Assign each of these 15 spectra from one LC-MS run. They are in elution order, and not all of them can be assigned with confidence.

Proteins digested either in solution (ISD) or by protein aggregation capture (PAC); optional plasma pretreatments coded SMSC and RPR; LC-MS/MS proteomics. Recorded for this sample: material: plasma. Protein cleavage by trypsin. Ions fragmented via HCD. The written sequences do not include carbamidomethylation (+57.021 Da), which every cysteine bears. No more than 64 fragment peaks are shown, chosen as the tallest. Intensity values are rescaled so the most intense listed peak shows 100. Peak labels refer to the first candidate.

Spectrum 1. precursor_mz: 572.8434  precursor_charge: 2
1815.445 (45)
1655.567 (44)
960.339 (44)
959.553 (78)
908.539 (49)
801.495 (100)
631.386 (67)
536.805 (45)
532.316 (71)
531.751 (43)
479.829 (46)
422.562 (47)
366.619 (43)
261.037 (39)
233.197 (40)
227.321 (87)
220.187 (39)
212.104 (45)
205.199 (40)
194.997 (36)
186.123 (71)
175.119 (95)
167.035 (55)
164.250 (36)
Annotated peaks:
y(1)	175.119
b(2)	186.123
y(5)	532.316
y(6)	631.386
y(8)	801.495
y(10)	959.553
Candidate sequences:
* GKSAGLVKATGR [0.90]
Cleavages seen: 5 of 11
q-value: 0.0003

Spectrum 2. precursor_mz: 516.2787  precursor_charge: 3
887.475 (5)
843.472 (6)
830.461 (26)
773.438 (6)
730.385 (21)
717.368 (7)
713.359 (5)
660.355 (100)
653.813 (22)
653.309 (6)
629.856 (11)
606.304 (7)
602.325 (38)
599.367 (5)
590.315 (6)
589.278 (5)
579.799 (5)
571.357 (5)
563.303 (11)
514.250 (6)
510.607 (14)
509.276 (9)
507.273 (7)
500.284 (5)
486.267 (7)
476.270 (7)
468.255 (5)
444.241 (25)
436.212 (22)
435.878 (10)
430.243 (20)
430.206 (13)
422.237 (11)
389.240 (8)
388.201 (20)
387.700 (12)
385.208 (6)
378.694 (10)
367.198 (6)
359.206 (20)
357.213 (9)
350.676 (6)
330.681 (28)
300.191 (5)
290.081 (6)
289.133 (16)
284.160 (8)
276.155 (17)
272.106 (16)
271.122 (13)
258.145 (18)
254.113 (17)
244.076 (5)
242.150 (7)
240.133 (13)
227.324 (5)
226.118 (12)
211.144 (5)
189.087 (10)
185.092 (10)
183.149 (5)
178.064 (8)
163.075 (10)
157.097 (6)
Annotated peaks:
int(PS-CO)	157.097
int(LP-CO)	183.149
int(PS)	185.092
int(LP)	211.144
y(2)-H2O	258.145
b(2)-H2O	271.122
b(2)-NH3	272.106
y(2)	276.155
b(2)	289.133
y(6)^2+	330.681
b(6)-NH3^2+	350.676
b(7)-H2O^2+	378.694
int(LPSS)	385.208
b(7)^2+	387.700
b(3)	388.201
y(3)	389.240
b(8)^2+	444.241
y(4)	476.270
p-NH3^3+	510.607
int(PSSIE)	514.250
y(5)	563.303
b(11)^2+	579.799
b(5)	589.278
y(12)^2+	629.856
y(6)	660.355
b(6)	717.368
y(7)	773.438
y(8)	830.461
b(8)	887.475
Candidate sequences:
* CKVSNKGLPSSIEK [0.99]
Cleavages seen: 10 of 13
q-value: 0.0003

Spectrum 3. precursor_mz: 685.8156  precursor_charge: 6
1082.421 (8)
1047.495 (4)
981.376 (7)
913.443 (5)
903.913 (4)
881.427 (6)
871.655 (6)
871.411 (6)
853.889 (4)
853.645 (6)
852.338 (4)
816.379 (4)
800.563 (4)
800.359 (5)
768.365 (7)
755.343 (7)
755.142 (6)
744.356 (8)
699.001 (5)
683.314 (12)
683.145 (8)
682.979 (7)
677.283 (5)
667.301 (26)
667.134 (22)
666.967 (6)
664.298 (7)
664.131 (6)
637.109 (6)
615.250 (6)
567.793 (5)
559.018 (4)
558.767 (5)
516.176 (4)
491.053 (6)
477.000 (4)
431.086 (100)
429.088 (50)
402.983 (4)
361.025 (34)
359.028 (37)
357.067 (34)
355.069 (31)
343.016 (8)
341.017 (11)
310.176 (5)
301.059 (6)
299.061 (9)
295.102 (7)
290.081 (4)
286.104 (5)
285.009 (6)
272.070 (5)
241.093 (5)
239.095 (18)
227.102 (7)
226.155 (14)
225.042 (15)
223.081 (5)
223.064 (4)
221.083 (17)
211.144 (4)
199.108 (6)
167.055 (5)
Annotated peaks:
b(2)	211.144
y(2)	310.176
y(33)^6+	666.967
y(33)^6+ 13C	667.134
y(33)^6+ 13C2	667.301
p-NH3^6+	682.979
p-NH3^6+ 13C	683.145
p-NH3^6+ 13C2	683.314
y(17)^3+	744.356
y(22)^3+	913.443
y(16)^2+	1047.495
Candidate sequences:
* LPECEADDGCPKPPEIAHGYVEHSVRYQCKNYYK [0.60]
* something else [0.40]

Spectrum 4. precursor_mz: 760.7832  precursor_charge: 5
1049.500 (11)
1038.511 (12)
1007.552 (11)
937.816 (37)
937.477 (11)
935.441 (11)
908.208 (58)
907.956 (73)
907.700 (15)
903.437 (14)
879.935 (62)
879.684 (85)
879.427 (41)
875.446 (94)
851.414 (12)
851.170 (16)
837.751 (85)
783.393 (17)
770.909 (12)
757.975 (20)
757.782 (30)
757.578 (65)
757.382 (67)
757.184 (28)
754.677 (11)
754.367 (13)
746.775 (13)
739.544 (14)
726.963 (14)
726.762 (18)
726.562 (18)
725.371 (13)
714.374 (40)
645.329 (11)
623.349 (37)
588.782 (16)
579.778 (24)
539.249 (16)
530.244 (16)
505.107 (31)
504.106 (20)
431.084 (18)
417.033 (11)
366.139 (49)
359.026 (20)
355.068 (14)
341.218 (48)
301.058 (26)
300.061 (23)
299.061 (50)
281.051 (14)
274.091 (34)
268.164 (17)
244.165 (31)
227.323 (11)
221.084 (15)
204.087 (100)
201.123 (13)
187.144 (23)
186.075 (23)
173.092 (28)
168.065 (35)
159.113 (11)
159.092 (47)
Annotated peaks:
immonium W	159.092
b(2)	173.092
y(2)	244.165
b(3)-H2O	268.164
y(3)	341.218
b(10)-H2O^2+	530.244
b(10)^2+	539.249
b(11)-H2O^2+	579.778
b(11)^2+	588.782
y(6)	623.349
b(12)^2+	645.329
y(12)^2+	714.374
y(18)^3+	725.371
p-H2O^5+	757.184
p-NH3^5+	757.382
p-NH3^5+ 13C	757.578
p-NH3^5+ 13C2	757.782
y(13)^2+	770.909
y(20)^3+	783.393
y(21)^3+	837.751
y(22)^3+	875.446
y(24)^3+	937.477
y(9)	1007.552
Candidate sequences:
* ATINCKSSQSVLYSSNNKNYLAWYQQKPGQPPK [0.90]
Cleavages seen: 13 of 32
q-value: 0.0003

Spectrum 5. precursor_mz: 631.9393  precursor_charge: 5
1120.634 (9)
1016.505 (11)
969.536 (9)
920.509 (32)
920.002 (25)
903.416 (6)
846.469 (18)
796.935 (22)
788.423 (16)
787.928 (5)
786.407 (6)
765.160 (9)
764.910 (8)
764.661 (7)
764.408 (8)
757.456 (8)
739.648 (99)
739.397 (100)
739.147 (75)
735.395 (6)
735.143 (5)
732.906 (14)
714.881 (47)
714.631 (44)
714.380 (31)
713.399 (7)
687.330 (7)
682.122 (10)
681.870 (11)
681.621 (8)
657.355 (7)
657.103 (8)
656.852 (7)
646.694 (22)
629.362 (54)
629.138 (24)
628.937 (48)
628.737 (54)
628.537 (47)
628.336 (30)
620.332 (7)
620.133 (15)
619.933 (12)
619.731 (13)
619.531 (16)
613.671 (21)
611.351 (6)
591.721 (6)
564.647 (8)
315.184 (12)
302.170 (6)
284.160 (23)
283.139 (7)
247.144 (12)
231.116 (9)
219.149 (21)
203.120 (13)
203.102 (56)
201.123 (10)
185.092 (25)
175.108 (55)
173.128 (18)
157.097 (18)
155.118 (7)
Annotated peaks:
a(2)	175.108
b(2)-H2O	185.092
b(2)	203.102
int(PGQ)	283.139
b(3)-H2O	284.160
b(3)	302.170
y(6)^2+	315.184
y(15)^3+	564.647
y(6)-H2O	611.351
y(16)^3+	613.671
p-H2O^5+	628.336
p-NH3^5+	628.537
p-NH3^5+ 13C	628.737
p-NH3^5+ 13C2	628.937
p-NH3^5+ 13C3	629.138
y(6)	629.362
y(17)^3+	646.694
y(19)^3+	713.399
y(13)^2+	732.906
y(7)	757.456
y(14)-H2O^2+	787.928
y(14)-NH3^2+	788.423
y(14)^2+	796.935
y(15)^2+	846.469
y(16)^2+	920.002
y(16)^2+ 13C	920.509
y(17)^2+	969.536
y(10)	1120.634
Candidate sequences:
* TTVMVKNEDSLVFVQTDKSIYKPGQTVK [0.90]
Cleavages seen: 11 of 27
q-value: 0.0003

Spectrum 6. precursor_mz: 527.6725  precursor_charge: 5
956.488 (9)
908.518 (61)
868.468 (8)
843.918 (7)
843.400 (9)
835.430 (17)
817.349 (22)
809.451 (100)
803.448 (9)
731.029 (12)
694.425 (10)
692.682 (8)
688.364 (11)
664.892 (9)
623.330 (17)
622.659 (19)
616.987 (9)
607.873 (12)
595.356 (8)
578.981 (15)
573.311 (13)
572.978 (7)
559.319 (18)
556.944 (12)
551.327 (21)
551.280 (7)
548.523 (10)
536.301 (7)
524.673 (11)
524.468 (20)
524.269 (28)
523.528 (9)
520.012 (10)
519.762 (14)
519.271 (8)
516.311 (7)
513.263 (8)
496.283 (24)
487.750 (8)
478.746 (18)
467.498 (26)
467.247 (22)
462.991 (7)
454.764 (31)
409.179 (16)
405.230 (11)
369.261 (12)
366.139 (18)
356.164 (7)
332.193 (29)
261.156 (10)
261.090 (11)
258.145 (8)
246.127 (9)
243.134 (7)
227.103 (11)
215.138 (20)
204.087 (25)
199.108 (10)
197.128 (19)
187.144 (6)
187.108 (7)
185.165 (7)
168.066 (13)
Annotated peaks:
a(2)	246.127
y(2)	261.156
y(3)	332.193
b(8)^2+	409.179
p-NH3^5+	524.269
p-NH3^5+ 13C	524.468
p-NH3^5+ 13C2	524.673
y(5)	559.319
y(6)	688.364
b(19)^3+	692.682
b(8)	817.349
y(7)	835.430
b(16)^2+	843.918
Candidate sequences:
* CLKDGAGDVAFVKHSTIFENLANK [0.90]
Cleavages seen: 7 of 23
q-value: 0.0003

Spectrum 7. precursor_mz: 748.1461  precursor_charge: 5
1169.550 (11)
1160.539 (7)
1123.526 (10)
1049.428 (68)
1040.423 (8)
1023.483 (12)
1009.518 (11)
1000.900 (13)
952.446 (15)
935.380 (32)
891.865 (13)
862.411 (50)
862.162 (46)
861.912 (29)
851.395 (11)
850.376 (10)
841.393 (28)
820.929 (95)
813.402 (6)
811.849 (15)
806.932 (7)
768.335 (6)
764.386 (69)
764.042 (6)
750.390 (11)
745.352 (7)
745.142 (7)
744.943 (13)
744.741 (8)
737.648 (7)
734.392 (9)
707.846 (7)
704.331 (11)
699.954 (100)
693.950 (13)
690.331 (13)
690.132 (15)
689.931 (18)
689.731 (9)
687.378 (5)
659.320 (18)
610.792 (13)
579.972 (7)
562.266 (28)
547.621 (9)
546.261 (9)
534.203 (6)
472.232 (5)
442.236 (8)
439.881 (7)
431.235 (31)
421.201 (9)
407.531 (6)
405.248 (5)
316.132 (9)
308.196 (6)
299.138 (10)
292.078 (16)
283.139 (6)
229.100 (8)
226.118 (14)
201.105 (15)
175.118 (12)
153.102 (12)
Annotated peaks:
y(1)	175.118
int(PQG)	283.139
int(PPL)	308.196
b(6)^2+	316.132
int(PPLP)	405.248
b(12)^3+	407.531
b(8)^2+	421.201
y(4)	431.235
b(13)^3+	439.881
b(14)^3+	472.232
b(5)	534.203
b(16)^3+	547.621
b(11)^2+	562.266
b(17)^3+	579.972
b(12)^2+	610.792
b(13)^2+	659.320
b(14)^2+	707.846
p-NH3^5+	744.741
p-NH3^5+ 13C	744.943
p-NH3^5+ 13C2	745.142
b(15)^2+	764.386
a(8)	813.402
b(16)^2+	820.929
b(8)	841.393
y(19)-NH3^2+	1040.423
b(11)	1123.526
Candidate sequences:
* DHSHGPPLPQGPPPLLPMSCSSCQHATFGTNGAQR [0.90]
Cleavages seen: 12 of 34
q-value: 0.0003

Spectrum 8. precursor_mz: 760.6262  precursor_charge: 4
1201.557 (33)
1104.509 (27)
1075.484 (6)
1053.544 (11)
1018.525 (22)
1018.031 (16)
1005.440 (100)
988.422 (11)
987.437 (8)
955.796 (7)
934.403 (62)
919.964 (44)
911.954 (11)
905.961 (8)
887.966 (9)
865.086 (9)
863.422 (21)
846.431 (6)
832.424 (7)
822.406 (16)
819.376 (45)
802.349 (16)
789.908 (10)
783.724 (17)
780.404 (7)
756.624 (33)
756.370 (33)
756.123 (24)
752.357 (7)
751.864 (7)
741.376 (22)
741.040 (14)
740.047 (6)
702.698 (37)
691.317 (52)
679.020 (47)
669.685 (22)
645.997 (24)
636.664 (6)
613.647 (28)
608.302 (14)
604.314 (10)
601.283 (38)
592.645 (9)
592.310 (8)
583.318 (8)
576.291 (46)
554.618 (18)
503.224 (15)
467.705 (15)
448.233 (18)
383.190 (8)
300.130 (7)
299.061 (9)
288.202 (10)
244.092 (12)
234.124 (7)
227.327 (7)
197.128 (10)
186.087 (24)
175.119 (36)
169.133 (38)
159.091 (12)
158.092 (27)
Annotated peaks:
a(2)	158.092
int(PV-CO)	169.133
y(1)	175.119
b(2)	186.087
int(PV)	197.128
int(DQ)	244.092
y(2)	288.202
b(3)	300.130
int(PVAD)	383.190
y(3)	448.233
y(7)^2+	467.705
y(8)^2+	503.224
y(4)	576.291
y(10)^2+	601.283
b(15)^3+	613.647
b(16)^3+	645.997
b(17)^3+	679.020
y(5)	691.317
b(18)^3+	702.698
b(19)^3+	741.040
b(19)^3+ 13C	741.376
p-H2O^4+	756.123
p-NH3^4+	756.370
p-NH3^4+ 13C	756.624
b(20)^3+	783.724
b(13)^2+	789.908
y(6)-NH3	802.349
y(6)	819.376
y(20)^3+	822.406
b(14)^2+	863.422
b(15)^2+	919.964
y(7)	934.403
b(24)^3+	955.796
y(8)-H2O	987.437
y(8)-NH3	988.422
y(8)	1005.440
b(17)^2+	1018.031
b(17)^2+ 13C	1018.525
b(18)^2+	1053.544
b(9)	1075.484
y(9)	1104.509
y(10)	1201.557
Candidate sequences:
* NANFKFTDHLKYVM[Oxidation]LPVADQDQCIR [0.99]
Cleavages seen: 16 of 24
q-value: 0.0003

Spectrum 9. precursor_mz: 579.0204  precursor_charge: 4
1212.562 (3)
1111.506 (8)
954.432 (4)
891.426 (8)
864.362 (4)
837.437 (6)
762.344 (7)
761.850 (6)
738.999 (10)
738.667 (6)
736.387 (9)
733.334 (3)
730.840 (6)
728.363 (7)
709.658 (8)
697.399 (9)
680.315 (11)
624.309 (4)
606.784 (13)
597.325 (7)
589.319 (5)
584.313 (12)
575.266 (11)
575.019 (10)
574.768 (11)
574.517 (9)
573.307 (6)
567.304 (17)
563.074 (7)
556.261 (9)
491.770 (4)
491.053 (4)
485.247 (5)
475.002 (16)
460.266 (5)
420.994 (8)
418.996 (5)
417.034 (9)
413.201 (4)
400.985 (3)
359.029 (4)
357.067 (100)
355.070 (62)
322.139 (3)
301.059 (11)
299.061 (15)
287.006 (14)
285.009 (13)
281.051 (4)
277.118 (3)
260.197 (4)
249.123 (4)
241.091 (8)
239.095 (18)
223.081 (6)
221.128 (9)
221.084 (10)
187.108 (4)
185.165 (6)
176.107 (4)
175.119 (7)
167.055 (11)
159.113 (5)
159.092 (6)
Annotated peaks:
immonium W	159.092
a(2)	159.113
y(1)	175.119
b(2)	187.108
int(GYT)	322.139
y(3)	460.266
y(8)^2+	556.261
p-H2O^4+	574.517
p-NH3^4+	574.768
p-NH3^4+ 13C	575.019
p-NH3^4+ 13C2	575.266
y(4)	597.325
y(9)^2+	606.784
y(10)^2+	680.315
y(17)^3+	709.658
y(5)	728.363
y(11)^2+	730.840
y(18)^3+	738.667
y(18)^3+ 13C	738.999
y(6)	891.426
b(9)	954.432
y(8)	1111.506
y(9)	1212.562
Candidate sequences:
* VSCKASGYTFTGYYMHWVR [0.99]
Cleavages seen: 11 of 18
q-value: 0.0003

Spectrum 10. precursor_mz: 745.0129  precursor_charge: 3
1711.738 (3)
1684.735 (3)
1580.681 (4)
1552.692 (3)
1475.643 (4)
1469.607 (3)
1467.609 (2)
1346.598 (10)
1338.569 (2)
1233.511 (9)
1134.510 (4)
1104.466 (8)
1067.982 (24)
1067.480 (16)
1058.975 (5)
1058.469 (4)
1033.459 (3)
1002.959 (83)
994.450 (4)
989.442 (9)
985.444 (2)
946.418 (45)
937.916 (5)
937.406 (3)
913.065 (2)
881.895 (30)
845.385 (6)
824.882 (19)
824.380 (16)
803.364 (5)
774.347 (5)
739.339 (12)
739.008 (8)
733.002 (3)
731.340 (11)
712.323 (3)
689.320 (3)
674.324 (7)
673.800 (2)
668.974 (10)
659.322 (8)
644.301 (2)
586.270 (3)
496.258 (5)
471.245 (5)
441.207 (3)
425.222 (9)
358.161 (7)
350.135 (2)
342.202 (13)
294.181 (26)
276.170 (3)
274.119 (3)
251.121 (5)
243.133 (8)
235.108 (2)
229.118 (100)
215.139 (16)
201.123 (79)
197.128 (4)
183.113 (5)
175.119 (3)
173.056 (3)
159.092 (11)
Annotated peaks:
immonium W	159.092
a(2)	201.123
int(EL-CO)	215.139
b(2)	229.118
int(YA)	235.108
int(EL)	243.133
y(2)-H2O	276.170
y(2)	294.181
b(3)	342.202
int(ADY)	350.135
int(LED)	358.161
y(3)	425.222
b(4)	471.245
y(4)	496.258
b(5)	586.270
b(11)^2+	644.301
y(5)	659.322
y(17)^3+	668.974
y(12)^2+	674.324
y(13)^2+	731.340
p-H2O^3+	739.008
p-NH3^3+	739.339
y(6)	774.347
y(14)^2+	824.380
y(14)^2+ 13C	824.882
y(7)	845.385
y(15)^2+	881.895
y(16)-H2O^2+	937.406
y(17)-NH3^2+	994.450
y(17)^2+	1002.959
y(9)	1033.459
y(18)-H2O^2+	1058.469
y(18)-NH3^2+	1058.975
y(18)^2+	1067.480
y(18)^2+ 13C	1067.982
y(10)	1134.510
Candidate sequences:
* VELEDWNGRTSTADYAMFK [0.99]
Cleavages seen: 16 of 18
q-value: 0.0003

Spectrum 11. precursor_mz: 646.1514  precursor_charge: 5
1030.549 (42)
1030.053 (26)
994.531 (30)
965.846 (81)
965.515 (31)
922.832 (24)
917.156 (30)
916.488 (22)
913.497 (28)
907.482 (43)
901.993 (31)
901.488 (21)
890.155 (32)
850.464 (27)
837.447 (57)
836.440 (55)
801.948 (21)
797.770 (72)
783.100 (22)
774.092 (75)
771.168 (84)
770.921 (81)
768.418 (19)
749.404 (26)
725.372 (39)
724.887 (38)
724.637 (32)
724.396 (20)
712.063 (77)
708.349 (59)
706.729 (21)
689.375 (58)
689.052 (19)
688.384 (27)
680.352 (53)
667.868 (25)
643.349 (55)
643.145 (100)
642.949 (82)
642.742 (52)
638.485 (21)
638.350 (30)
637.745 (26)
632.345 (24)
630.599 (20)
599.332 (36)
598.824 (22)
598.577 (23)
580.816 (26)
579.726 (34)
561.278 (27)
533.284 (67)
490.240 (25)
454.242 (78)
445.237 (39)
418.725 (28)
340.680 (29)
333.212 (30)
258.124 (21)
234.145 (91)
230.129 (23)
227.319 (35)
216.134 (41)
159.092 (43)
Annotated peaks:
y(3)-NH3	445.237
p-NH3^5+	642.742
y(20)^3+	774.092
y(21)^3+	797.770
b(7)	836.440
b(7) 13C	837.447
b(8)	907.482
y(7)-H2O	916.488
y(8)-NH3	1030.549
Candidate sequences:
* AEYFLVLAVLNSGTNPIIYTLTNKEMRR [0.60]
* something else [0.40]

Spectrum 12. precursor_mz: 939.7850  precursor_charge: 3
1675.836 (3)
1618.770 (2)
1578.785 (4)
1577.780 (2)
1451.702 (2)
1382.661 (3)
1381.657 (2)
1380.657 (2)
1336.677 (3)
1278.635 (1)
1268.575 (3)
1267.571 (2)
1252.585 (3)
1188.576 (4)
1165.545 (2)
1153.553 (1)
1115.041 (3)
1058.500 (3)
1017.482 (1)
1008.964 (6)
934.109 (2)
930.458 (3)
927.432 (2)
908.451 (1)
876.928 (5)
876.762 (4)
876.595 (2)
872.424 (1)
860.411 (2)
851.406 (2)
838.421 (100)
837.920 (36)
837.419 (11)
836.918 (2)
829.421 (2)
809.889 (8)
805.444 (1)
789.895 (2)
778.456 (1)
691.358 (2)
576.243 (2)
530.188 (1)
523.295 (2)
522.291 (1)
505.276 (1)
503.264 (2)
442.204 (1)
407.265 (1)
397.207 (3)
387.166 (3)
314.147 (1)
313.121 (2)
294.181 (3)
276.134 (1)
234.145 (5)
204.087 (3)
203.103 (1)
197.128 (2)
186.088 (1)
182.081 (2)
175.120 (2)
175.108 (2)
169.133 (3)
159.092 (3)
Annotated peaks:
immonium W	159.092
y(1)	175.120
b(2)	186.088
int(QF)	276.134
b(3)	314.147
b(4)	442.204
int(FLVY)	523.295
y(6)	778.456
y(16)^2+	927.432
p-NH3^3+	934.109
y(17)^2+	1008.964
y(18)^2+	1058.500
y(19)^2+	1115.041
y(20)^2+	1188.576
y(12)	1336.677
y(13)	1451.702
Candidate sequences:
* ANQQFLVYCEIDGSGNGWTVFQKR [0.90]
Cleavages seen: 11 of 23
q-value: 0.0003

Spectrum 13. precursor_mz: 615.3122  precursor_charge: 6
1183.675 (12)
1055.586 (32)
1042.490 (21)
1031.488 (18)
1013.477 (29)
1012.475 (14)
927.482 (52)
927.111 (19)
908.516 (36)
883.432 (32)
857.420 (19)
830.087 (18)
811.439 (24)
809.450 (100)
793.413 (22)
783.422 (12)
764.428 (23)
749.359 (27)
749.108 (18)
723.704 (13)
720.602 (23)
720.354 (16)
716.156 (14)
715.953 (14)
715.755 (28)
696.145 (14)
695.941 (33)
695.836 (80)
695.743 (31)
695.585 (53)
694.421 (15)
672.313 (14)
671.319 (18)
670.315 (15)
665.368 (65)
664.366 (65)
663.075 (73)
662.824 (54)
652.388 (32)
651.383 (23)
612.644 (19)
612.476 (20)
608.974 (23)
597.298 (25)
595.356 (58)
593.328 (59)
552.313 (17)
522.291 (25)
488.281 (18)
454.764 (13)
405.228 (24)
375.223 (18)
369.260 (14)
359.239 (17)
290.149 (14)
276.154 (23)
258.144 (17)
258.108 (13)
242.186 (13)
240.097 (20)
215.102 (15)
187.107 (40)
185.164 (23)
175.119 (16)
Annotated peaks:
y(1)	175.119
a(2)	185.164
y(3)	359.239
b(3)	369.260
b(7)^2+	405.228
b(8)^2+	454.764
y(4)	488.281
b(5)	595.356
p-NH3^6+	612.476
p-NH3^6+ 13C	612.644
b(6)	694.421
y(17)^3+	723.704
y(6)	764.428
b(7)	809.450
y(20)^3+	830.087
y(21)^3+	883.432
b(8)	908.516
y(22)^3+	927.111
y(7)	927.482
y(25)^3+	1031.488
y(8)	1055.586
y(9)	1183.675
Candidate sequences:
* LVRPEVDVMCTAFHDNEETFLKKYLYEIAR [0.99]
Cleavages seen: 15 of 29
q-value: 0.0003

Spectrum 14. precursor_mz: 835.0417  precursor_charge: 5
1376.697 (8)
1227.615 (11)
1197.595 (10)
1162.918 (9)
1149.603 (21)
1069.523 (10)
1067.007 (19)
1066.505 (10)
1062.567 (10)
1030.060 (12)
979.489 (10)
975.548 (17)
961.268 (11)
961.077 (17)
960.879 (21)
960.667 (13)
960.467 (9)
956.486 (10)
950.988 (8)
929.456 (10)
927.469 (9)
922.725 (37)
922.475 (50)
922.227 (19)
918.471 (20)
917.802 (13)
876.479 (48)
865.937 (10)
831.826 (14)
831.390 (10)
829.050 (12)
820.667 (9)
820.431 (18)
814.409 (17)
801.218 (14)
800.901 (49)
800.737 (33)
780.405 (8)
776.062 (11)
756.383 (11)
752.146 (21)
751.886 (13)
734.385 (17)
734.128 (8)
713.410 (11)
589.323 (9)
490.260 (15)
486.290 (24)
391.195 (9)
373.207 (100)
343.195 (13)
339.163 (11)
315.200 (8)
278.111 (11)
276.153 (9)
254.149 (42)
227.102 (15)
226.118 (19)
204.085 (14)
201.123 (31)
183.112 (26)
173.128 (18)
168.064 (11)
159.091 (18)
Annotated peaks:
a(2)	173.128
b(2)-H2O	183.112
b(2)	201.123
b(3)-H2O	254.149
y(2)	276.153
a(4)	315.200
b(4)	343.195
y(3)	373.207
int(YNL)	391.195
y(4)	486.290
int(VYNL)	490.260
y(6)	713.410
b(22)^3+	780.405
y(7)	876.479
b(26)^3+	917.802
b(18)-H2O^2+	918.471
b(18)^2+	927.469
y(8)	975.548
y(9)	1062.567
y(10)	1149.603
Candidate sequences:
* VTAAPQSVCALRAVDQSVLLMKPDAELSASSVYNLLPEK [0.90]
Cleavages seen: 13 of 38
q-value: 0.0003

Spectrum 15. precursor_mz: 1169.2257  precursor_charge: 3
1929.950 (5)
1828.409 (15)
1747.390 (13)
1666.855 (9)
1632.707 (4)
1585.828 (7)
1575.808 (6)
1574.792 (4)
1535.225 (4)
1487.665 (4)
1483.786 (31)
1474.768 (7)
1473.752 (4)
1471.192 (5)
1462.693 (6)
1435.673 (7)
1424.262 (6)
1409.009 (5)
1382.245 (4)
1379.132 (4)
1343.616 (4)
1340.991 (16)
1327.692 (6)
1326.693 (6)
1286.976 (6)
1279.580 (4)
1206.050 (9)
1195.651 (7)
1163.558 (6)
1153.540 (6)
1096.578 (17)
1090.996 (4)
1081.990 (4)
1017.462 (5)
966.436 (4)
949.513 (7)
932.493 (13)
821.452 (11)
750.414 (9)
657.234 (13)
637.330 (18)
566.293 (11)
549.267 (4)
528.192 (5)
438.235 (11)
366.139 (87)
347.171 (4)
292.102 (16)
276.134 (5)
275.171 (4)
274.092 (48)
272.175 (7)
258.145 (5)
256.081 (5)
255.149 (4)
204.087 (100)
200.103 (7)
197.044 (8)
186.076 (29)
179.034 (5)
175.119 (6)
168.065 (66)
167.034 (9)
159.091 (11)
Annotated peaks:
immonium W	159.091
y(2)-NH3	258.145
a(2)	272.175
y(2)	275.171
int(FQA)	347.171
y(3)	438.235
y(4)-NH3	549.267
y(4)	566.293
y(5)	637.330
y(6)	750.414
y(7)	821.452
y(8)	949.513
b(17)^2+	966.436
b(19)-NH3^2+	1081.990
y(9)	1096.578
b(8)	1153.540
p-NH3^3+	1163.558
y(10)	1195.651
y(11)	1326.693
y(11) 13C	1327.692
y(12)	1473.752
b(12)	1487.665
y(13)	1574.792
y(13) 13C	1575.808
Candidate sequences:
* WLNEQRYYGGGYGSTQATFMVFQALAQYQK [0.90]
Cleavages seen: 14 of 29
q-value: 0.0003